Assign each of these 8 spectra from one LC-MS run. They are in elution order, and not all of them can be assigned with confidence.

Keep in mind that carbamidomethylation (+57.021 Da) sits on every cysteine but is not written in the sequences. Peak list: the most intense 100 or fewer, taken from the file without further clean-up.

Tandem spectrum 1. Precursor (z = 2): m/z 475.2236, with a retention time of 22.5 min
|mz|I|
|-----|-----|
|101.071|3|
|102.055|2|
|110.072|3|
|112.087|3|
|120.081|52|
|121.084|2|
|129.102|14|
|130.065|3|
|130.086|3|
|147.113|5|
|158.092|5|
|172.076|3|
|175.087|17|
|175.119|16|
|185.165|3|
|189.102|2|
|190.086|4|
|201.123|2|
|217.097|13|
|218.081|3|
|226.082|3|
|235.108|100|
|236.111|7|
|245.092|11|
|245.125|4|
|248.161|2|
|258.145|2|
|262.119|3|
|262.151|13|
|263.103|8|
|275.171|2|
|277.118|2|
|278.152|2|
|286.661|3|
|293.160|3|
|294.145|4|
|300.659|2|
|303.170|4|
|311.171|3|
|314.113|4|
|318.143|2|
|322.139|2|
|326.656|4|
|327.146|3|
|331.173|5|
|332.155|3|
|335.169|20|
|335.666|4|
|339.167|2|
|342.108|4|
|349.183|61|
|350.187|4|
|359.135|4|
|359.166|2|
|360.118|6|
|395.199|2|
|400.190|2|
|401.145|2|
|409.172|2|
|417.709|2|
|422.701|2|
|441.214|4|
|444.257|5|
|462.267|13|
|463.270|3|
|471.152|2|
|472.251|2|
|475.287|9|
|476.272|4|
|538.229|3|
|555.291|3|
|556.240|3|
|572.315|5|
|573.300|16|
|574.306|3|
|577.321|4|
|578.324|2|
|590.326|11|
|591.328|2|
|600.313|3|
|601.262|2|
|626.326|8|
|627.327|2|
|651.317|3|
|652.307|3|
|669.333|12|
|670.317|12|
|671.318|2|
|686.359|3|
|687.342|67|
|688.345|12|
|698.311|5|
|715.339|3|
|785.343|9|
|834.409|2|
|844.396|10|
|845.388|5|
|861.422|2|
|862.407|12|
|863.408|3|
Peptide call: DFN[-17.0265]QLSSR (confidence 0.75); something unlisted (confidence 0.25)
Peak annotations:
101.071: imm(Q)
112.087: imm(R-NH3)
120.081: imm(F)
121.084: imm(F) isotope
158.092: y1-NH3
175.119: y1
201.123: int. LS
226.082: int. N[-17.0265]Q
235.108: a2
236.111: a2 isotope
245.092: b2-H2O
245.125: y2-NH3
262.151: y2
263.103: b2
286.661: y5-H2O++
331.173: y3-H2O
332.155: y3-NH3
335.169: y6-H2O++
339.167: int. N[-17.0265]QL
342.108: b3-H2O
349.183: y3
350.187: y3 isotope
360.118: b3
417.709: y7++
444.257: y4-H2O
462.267: y4
463.270: y4 isotope
471.152: b4-NH3
572.315: y5-H2O
573.300: y5-NH3
574.306: y5-NH3 isotope
590.326: y5
591.328: y5 isotope
601.262: b5
669.333: y6-H2O
670.317: y6-NH3
671.318: y6-NH3 isotope
687.342: y6
688.345: y6 isotope
834.409: y7

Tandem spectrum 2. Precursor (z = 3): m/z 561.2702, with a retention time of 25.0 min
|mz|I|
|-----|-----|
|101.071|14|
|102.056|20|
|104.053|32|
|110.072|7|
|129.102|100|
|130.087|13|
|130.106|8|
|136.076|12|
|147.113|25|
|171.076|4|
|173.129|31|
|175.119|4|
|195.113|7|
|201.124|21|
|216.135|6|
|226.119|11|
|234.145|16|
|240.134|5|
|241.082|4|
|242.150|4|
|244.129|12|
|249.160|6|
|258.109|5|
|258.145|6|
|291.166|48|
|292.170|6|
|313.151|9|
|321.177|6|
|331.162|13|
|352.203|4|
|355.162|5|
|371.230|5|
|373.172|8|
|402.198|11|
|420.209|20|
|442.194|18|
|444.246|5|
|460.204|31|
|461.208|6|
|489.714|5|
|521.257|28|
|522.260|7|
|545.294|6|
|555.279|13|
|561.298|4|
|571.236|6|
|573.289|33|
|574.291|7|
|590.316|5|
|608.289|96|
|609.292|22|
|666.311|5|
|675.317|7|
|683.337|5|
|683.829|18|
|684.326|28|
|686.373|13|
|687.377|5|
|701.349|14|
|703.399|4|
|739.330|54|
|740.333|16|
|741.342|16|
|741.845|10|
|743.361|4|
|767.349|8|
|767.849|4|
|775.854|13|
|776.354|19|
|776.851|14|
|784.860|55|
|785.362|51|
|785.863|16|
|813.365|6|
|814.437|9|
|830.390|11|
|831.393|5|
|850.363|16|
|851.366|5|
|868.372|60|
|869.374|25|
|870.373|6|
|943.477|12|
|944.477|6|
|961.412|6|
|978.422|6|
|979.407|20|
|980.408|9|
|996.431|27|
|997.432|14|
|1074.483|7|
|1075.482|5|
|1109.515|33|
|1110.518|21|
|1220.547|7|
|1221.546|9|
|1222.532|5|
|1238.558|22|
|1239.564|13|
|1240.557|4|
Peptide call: ISDKELQEMSTEGSK (confidence 0.99)
Molecular formula: C68H116N18O29S | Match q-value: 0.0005 | Cleavage: one end was not made by the enzyme
Peak annotations:
101.071: imm(Q)
102.056: imm(E)
104.053: imm(M)
129.102: y1-H2O
130.087: y1-NH3
130.106: y1-H2O isotope
147.113: y1
173.129: a2
201.124: b2
216.135: y2-H2O
234.145: y2
240.134: int. KE-H2O
242.150: int. LQ
244.129: int. DK
258.109: int. QE
258.145: int. KE
291.166: y3
292.170: y3 isotope
313.151: int. SDK-H2O
331.162: int. SDK
355.162: int. DKE-H2O
371.230: int. KEL
373.172: int. DKE
402.198: y4-H2O
420.209: y4
444.246: b4
460.204: int. SDKE
461.208: int. SDKE isotope
489.714: y9-H2O++
521.257: y5
522.260: y5 isotope
545.294: a5
555.279: b5-H2O
573.289: b5
574.291: b5 isotope
608.289: y6
609.292: y6 isotope
675.317: y12-NH3++
683.829: y12++
684.326: y12++ isotope
686.373: b6
687.377: b6 isotope
739.330: y7
740.333: y7 isotope
741.342: y13++
741.845: y13++ isotope
775.854: y14-H2O++
776.354: y14-NH3++
776.851: y14-NH3++ isotope
784.860: y14++
785.362: y14++ isotope
785.863: y14++ 2nd isotope
814.437: b7
850.363: y8-H2O
851.366: y8-H2O isotope
868.372: y8
869.374: y8 isotope
870.373: y8 2nd isotope
943.477: b8
944.477: b8 isotope
978.422: y9-H2O
979.407: y9-NH3
980.408: y9-NH3 isotope
996.431: y9
997.432: y9 isotope
1109.515: y10
1110.518: y10 isotope
1220.547: y11-H2O
1221.546: y11-H2O isotope
1238.558: y11
1239.564: y11 isotope
1240.557: y11 2nd isotope

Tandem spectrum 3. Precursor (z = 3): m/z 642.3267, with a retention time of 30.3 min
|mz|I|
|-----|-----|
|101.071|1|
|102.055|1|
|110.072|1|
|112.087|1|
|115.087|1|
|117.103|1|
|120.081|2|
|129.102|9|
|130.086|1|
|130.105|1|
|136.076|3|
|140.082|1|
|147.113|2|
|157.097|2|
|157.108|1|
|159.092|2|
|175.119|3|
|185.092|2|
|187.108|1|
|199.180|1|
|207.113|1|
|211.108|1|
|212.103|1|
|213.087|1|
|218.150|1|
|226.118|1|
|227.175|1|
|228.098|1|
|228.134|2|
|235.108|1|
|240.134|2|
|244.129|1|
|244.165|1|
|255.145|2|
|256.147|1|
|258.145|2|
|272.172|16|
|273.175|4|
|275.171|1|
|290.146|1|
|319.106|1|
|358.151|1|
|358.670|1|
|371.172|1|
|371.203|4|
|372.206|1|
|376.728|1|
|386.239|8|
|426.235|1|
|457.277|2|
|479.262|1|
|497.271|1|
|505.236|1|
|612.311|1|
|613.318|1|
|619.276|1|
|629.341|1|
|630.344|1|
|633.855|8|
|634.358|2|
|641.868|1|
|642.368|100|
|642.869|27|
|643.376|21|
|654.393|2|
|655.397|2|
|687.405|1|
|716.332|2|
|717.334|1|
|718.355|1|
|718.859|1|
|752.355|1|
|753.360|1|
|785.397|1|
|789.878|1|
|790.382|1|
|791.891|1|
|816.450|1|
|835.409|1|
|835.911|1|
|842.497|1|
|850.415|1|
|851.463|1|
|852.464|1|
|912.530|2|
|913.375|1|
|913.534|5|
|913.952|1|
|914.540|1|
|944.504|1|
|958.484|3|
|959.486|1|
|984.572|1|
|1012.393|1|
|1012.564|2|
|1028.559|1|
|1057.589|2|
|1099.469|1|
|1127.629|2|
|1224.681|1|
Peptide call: VGVSFYADKPEVTQEQK (confidence 0.98)
Molecular formula: C86H133N21O29 | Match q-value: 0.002 | Cleavage: one end was not made by the enzyme
Peak annotations:
101.071: imm(Q)
102.055: imm(E)
120.081: imm(F)
129.102: a2
130.086: y1-NH3
130.105: a2 isotope
136.076: imm(Y)
147.113: y1
157.097: b2
258.145: y2-NH3
275.171: y2
718.355: y12++
718.859: y12++ isotope
791.891: y13++
835.409: y14++
835.911: y14++ isotope
958.484: y8
959.486: y8 isotope

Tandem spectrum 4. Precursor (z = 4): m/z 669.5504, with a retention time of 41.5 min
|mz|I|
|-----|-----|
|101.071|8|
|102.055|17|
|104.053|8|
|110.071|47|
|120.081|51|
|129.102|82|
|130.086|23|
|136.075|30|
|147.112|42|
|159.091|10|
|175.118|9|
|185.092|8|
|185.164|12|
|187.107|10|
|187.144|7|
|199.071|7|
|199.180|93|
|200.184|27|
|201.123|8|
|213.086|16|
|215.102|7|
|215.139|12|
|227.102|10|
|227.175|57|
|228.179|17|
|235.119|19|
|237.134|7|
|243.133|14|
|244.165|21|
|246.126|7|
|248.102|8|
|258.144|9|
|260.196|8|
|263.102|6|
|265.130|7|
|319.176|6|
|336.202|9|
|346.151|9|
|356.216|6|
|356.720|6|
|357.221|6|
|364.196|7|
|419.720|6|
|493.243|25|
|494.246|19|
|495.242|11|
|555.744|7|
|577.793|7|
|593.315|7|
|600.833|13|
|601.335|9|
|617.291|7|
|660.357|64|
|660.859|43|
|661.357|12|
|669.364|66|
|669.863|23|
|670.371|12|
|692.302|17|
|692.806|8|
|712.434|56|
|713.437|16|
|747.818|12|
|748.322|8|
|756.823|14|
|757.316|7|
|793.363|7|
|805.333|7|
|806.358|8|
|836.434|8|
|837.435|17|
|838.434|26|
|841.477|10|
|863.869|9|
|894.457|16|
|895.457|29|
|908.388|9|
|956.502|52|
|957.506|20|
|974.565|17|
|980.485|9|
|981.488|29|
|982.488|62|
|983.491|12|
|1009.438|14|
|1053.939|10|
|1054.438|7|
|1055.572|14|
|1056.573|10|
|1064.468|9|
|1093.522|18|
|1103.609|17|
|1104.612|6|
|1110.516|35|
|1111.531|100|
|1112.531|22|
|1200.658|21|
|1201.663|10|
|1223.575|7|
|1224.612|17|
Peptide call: MKPDTAGTFDVECLTTDHYTGGMK (confidence 0.99)
Molecular formula: C113H175N29O40S3 | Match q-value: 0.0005 | Cleavage: one end was not made by the enzyme
Peak annotations:
102.055: imm(E)
104.053: imm(M)
110.071: imm(H)
120.081: imm(F)
129.102: y1-H2O
130.086: y1-NH3
136.075: imm(Y)
147.112: y1
265.130: y7+++
493.243: y5
555.744: y10++
692.302: y12++
692.806: y12++ isotope
747.818: y13-H2O++
748.322: y13-H2O++ isotope
756.823: y13++
793.363: y7
806.358: y14++
863.869: y15++
908.388: y8
1009.438: y9
1064.468: b10
1223.575: y11

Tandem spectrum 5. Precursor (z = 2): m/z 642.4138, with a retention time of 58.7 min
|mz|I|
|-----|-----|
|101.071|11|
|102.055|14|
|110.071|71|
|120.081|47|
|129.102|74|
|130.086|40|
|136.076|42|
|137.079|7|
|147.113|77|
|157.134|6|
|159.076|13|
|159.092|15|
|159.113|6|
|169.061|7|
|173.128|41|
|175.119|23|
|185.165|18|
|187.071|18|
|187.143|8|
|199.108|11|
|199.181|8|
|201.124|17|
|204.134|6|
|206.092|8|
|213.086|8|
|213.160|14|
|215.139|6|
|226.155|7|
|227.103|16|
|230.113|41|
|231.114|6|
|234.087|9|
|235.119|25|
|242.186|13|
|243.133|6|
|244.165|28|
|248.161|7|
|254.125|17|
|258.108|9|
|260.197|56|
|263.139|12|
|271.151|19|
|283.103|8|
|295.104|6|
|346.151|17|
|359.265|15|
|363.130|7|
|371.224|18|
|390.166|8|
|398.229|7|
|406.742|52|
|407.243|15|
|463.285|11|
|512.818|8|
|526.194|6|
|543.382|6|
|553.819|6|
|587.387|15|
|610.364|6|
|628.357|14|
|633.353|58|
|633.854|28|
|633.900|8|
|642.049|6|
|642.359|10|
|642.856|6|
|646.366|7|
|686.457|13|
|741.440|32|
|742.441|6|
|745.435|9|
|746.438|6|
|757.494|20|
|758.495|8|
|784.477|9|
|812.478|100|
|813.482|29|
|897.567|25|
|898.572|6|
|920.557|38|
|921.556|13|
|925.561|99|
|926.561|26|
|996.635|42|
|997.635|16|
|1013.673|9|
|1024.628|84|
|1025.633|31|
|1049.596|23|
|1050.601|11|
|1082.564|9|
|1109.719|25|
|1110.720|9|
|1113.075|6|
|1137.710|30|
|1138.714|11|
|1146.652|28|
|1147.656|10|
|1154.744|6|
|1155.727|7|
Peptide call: NRPFLIAIVLK (confidence 0.99)
Molecular formula: C62H106N16O13 | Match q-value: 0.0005 | Cleavage: one end was not made by the enzyme
Peak annotations:
120.081: imm(F)
129.102: y1-H2O
130.086: y1-NH3
147.113: y1
185.165: int. IV-CO
213.160: int. IV
242.186: y2-H2O
254.125: b2-NH3
260.197: y2
271.151: b2
359.265: y3
371.224: b6++
398.229: b7-NH3++
406.742: b7++
407.243: b7++ isotope
463.285: b8++
512.818: b9++
543.382: y5
628.357: b5
633.900: prec-NH3++
741.440: b6
742.441: b6 isotope
784.477: a7
812.478: b7
813.482: b7 isotope
897.567: a8
898.572: a8 isotope
925.561: b8
926.561: b8 isotope
996.635: a9
997.635: a9 isotope
1013.673: y9
1024.628: b9
1025.633: b9 isotope
1109.719: a10
1110.720: a10 isotope
1137.710: b10
1138.714: b10 isotope

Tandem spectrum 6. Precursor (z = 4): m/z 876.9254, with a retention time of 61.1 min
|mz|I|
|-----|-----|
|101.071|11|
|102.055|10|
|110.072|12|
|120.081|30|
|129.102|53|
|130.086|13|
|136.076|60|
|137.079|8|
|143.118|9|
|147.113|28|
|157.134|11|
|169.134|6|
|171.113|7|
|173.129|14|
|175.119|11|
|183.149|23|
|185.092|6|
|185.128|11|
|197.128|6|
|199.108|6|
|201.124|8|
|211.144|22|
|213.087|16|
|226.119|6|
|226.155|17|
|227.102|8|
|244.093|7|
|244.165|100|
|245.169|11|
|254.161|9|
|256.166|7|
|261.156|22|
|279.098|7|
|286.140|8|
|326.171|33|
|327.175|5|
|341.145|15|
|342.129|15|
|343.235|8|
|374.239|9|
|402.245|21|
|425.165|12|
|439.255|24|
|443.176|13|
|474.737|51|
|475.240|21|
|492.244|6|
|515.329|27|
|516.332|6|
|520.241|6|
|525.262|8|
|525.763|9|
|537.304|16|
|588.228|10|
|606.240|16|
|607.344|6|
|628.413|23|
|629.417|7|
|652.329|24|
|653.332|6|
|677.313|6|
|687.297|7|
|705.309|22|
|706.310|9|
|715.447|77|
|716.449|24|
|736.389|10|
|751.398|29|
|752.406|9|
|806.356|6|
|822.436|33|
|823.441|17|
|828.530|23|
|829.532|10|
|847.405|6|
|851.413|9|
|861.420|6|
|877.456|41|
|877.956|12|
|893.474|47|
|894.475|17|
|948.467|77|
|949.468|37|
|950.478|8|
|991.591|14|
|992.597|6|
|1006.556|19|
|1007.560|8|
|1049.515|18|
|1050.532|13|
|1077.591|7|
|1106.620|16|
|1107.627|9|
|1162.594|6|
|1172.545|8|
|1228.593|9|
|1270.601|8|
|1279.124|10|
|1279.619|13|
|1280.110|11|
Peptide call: GLDCIFLETNM[+15.9949]NMKKQYHM[+15.9949]VYECIPLPK (confidence 0.15); GLDCIFLETNMNM[+15.9949]KKQYHM[+15.9949]VYECIPLPK (confidence 0.10); something unlisted (confidence 0.75)
The doubt is over which residue is modified.
Peak annotations, assuming the first:
101.071: imm(Q)
102.055: imm(E)
110.072: imm(H)
120.081: imm(F)
129.102: y1-H2O
130.086: y1-NH3
136.076: imm(Y)
137.079: imm(Y) isotope
143.118: a2
147.113: y1
171.113: b2
226.155: y2-H2O
244.165: y2
245.169: y2 isotope
286.140: b3
847.405: y13++
948.467: b8
949.468: b8 isotope
950.478: b8 2nd isotope
1049.515: b9
1228.593: y19++
1270.601: y20-NH3++
1279.124: y20++
1279.619: y20++ isotope
1280.110: y20++ 2nd isotope

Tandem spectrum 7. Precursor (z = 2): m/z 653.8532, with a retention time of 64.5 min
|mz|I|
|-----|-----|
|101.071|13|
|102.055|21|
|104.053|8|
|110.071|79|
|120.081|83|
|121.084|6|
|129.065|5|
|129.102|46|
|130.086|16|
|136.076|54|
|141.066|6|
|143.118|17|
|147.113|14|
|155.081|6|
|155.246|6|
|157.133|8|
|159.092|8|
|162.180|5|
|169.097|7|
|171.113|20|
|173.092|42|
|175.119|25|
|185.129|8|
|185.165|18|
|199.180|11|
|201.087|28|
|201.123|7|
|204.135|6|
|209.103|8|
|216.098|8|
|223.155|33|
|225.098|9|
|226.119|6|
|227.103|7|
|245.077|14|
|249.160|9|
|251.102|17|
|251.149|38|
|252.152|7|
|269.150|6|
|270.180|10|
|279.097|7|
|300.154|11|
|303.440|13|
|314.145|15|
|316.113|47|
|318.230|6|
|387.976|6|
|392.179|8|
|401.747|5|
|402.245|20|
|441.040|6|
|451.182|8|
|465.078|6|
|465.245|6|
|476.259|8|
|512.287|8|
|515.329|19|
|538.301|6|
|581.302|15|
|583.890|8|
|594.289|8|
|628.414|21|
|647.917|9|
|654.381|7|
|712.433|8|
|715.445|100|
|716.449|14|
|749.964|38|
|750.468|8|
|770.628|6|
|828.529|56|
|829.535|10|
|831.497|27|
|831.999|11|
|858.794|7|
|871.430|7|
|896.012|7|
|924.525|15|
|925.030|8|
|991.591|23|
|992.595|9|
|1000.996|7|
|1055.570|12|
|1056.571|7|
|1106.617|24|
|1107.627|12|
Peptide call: AEDYLSLILNR (confidence 0.99)
Molecular formula: C58H95N15O19 | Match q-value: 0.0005 | Cleavage: one end was not made by the enzyme
Peak annotations:
102.055: imm(E)
136.076: imm(Y)
173.092: a2
175.119: y1
201.087: b2
316.113: b3
392.179: int. DYL
402.245: y3
515.329: y4
628.414: y5
715.445: y6
716.449: y6 isotope
828.529: y7
829.535: y7 isotope
991.591: y8
992.595: y8 isotope
1106.617: y9
1107.627: y9 isotope

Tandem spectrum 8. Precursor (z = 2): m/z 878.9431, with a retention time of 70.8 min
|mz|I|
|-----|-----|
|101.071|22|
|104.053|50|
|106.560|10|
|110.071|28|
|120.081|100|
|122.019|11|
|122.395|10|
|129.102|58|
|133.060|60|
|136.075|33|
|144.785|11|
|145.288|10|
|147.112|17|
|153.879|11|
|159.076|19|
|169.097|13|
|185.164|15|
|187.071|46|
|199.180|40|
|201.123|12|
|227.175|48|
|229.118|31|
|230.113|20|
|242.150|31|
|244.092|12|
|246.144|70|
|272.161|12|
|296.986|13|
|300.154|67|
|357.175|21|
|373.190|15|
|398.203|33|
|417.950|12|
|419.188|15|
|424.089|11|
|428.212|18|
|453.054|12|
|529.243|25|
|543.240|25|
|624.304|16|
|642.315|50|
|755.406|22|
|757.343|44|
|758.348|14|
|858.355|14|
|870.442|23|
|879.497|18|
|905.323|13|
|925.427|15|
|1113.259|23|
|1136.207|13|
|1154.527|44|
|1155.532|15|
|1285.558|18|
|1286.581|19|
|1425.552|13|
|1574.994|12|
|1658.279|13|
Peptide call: DALQDVDPATQMLLLN (confidence 0.99)
Molecular formula: C75H125N19O27S | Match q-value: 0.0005 | Cleavage: one end was not made by the enzyme
Peak annotations:
101.071: imm(Q)
104.053: imm(M)
133.060: y1
159.076: a2
169.097: int. PA
187.071: b2
199.180: int. LL-CO
227.175: int. LL
229.118: y2-NH3
230.113: int. TQ
242.150: int. LQ
244.092: int. QD
246.144: y2
272.161: a3
300.154: b3
357.175: int. LQD
373.190: int. QML
398.203: int. PATQ
428.212: b4
529.243: int. PATQM
543.240: b5
624.304: b6-H2O
642.315: b6
925.427: b9
1154.527: b11
1155.532: b11 isotope
1285.558: b12

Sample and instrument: Protein cleavage by trypsin. Acquisition was done on Q Exactive HF-X.